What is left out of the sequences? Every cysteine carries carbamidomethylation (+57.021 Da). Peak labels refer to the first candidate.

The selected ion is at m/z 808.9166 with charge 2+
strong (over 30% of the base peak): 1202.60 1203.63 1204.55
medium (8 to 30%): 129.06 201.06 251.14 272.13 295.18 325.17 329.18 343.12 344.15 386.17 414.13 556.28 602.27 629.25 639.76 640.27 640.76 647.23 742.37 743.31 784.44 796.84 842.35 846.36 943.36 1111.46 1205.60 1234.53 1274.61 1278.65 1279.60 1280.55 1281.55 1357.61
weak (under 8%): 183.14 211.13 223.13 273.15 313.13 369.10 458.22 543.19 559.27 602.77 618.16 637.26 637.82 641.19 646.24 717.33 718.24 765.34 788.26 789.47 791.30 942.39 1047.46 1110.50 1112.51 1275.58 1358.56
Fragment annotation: no ion series assigned
Suggested sequence: not identified
Measured neutral mass: 1615.819 Da

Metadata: Species of origin: Mus musculus. The protease used was trypsin. Acquisition: HCD on Orbitrap Fusion Lumos. Fragment tolerance: 0.5 m/z.